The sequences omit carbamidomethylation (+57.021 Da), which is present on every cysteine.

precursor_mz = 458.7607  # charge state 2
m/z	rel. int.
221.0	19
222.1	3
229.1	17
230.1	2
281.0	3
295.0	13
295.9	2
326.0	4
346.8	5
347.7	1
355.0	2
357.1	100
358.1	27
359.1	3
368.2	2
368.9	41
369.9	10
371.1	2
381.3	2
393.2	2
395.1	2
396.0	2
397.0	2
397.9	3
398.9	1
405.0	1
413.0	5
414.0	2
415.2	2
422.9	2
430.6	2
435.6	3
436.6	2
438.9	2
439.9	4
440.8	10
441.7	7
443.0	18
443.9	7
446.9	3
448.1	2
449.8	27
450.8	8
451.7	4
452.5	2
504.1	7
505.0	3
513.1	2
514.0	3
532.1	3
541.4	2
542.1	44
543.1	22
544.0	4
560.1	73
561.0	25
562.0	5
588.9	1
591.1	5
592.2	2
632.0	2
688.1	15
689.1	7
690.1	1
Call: [-17.0265]-QLTSFKPL
Assignment confidence: 95%
Close rivals: none
Mods: cyclisation to pyroglutamate on the N-terminus
Intensity explained: 59%
Bonds covered: 4 of 7
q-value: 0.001
Stretches of unproven order: Q1-T3, P7-L8
Assigned peaks: {"y3": 357.1, "b5": 560.1, "b5-18": 542.1, "y3 13C": 358.1, "precursor-18^2": 449.8, "b5 13C": 561.0, "y2": 229.1, "b6": 688.1, "b6 13C": 689.1, "y4": 504.1, "b4": 413.0, "y5": 591.1, "b3": 326.0, "y5 13C": 592.2, "b4 13C": 414.0}

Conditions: The proteins underwent trypsin digestion. Fragmentation technique: CID. MS2 resolution: low (0.5 m/z tolerance).